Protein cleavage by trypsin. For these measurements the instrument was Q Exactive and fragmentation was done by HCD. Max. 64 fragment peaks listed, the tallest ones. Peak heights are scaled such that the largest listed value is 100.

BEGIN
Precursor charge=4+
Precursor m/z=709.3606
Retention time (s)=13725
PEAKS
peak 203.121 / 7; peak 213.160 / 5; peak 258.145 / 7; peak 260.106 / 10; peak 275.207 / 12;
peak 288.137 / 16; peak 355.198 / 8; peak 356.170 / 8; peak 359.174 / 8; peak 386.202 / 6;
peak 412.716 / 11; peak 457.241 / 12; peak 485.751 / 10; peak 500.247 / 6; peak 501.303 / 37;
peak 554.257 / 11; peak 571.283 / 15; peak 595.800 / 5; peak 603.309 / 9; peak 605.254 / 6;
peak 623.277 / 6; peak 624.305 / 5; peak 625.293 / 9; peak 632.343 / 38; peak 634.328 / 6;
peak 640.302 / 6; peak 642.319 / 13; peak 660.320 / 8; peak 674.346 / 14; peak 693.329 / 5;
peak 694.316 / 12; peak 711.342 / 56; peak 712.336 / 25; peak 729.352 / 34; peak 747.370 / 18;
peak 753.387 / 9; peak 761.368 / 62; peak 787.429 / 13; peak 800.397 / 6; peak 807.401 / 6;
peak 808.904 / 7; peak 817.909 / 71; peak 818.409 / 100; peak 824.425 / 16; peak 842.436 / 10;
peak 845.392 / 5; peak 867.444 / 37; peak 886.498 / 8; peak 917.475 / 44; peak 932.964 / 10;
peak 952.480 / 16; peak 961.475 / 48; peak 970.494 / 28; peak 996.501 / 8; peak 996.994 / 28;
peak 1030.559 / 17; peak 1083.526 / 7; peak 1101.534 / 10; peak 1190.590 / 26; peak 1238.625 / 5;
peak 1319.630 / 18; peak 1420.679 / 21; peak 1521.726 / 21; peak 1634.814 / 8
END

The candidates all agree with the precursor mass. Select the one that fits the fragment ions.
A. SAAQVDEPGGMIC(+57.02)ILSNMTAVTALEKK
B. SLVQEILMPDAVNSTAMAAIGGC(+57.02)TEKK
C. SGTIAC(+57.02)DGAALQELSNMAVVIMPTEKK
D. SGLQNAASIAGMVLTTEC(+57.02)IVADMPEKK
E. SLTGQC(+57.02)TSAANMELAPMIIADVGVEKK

SGLQNAASIAGMVLTTEC(+57.02)IVADMPEKK (D).

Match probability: 0.99
Marked peaks: [(213.160, "int. VL"), (258.145, "b3"), (260.106, "int. AGM"), (275.207, "y2"), (288.137, "int. GMV"), (355.198, "int. PEK"), (359.174, "int. AGMV"), (386.202, "b4"), (500.247, "b5"), (501.303, "y4"), (554.257, "b6-NH3"), (571.283, "b6"), (595.800, "y10++"), (624.305, "b7-H2O"), (625.293, "b7-NH3"), (632.343, "y5"), (642.319, "b7"), (660.320, "y11++"), (711.342, "b8-H2O"), (729.352, "b8"), (747.370, "y6"), (761.368, "y13++"), (800.397, "y7-H2O"), (808.904, "y14-H2O++"), (817.909, "y14++"), (818.409, "y7"), (824.425, "b9-H2O"), (842.436, "b9"), (867.444, "y15++"), (917.475, "y8"), (932.964, "y16++"), (952.480, "b11-H2O"), (961.475, "y17++"), (970.494, "b11"), (996.994, "y18++"), (1030.559, "y9"), (1083.526, "b12-H2O"), (1101.534, "b12"), (1190.590, "y10"), (1319.630, "y11"), (1420.679, "y12"), (1521.726, "y13"), (1634.814, "y14")]